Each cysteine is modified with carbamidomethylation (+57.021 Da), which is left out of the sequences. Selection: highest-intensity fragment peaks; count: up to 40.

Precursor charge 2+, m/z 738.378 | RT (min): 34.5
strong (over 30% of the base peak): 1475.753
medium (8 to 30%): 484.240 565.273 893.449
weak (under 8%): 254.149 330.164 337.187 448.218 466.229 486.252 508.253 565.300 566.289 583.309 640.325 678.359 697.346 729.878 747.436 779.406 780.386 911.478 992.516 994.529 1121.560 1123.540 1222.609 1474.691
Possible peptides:
1. PGVTEVNTIGGFER | 99%
Formula: C64H102N18O22; Theoretical neutral mass: 1474.7416 Da; Explained intensity: 91%; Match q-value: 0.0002; Protein: Cobalt-zinc-cadmium resistance protein czcA (CCNA_02473, A0A0H3CC70); Species: Caulobacter vibrioides; Precursor neutral mass: 1474.741 Da
Annotated peaks: 508.253 y4+; 565.273 y5+; 678.359 y6+; 779.406 y7+; 893.449 y8+; 992.516 y9+; 1121.560 y10+; 1222.609 y11+; 254.149 b3+; 484.240 b5+; 583.309 b6+; 697.346 b7+; 911.478 b9+; 337.187 b4-H2O+; 466.229 b5-H2O+; 565.300 b6-H2O+; 780.386 b8-H2O+; 1475.753 precursor+; 330.164 internal-VTE

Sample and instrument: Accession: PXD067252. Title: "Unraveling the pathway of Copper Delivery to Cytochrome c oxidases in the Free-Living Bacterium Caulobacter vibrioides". Sampled organism(s): Caulobacter vibrioides NA1000. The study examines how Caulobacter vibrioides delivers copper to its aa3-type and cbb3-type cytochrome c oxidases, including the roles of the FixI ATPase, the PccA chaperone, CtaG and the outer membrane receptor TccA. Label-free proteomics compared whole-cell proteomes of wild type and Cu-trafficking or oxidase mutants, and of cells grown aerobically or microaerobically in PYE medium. Conditions of this sample: strain: NA1000; material: whole cells. Proteins were subjected to digestion with trypsin. What were the spectra measured on? timsTOF Pro.